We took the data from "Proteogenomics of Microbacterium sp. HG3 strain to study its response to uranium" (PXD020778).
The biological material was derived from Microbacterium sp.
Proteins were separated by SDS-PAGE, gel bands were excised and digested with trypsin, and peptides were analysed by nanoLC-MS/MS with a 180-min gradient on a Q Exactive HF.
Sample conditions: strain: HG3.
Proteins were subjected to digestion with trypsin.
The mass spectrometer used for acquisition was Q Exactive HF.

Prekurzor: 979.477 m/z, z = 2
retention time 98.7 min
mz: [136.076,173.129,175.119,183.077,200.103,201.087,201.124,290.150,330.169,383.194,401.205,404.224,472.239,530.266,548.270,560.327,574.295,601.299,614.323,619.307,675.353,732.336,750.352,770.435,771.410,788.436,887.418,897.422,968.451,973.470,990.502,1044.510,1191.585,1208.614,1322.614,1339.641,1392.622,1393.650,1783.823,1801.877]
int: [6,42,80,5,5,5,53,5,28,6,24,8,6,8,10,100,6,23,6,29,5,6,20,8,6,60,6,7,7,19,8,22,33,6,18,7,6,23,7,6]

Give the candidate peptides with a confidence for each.
SLEAFAMFASDLDAASRR
Posterior probability: 0.99
Other possibilities: n/a

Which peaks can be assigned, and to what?
* 173.129 = a2
* 175.119 = y1
* 183.077 = int EA-H2O
* 201.087 = int EA
* 201.124 = b2
* 290.150 = int AFA
* 330.169 = b3
* 383.194 = b4-H2O
* 401.205 = b4
* 530.266 = b5-H2O
* 548.270 = b5
* 560.327 = y5
* 601.299 = b6-H2O
* 619.307 = b6
* 675.353 = y6
* 732.336 = b7-H2O
* 750.352 = b7
* 770.435 = y7-H2O
* 771.410 = y7-NH3
* 788.436 = y7
* 897.422 = b8
* 968.451 = b9
* 973.470 = y9-NH3
* 990.502 = y9
* 1044.510 = y10-NH3
* 1191.585 = y11-NH3
* 1208.614 = y11
* 1322.614 = y12-NH3
* 1339.641 = y12
* 1393.650 = y13-NH3
* 1783.823 = b17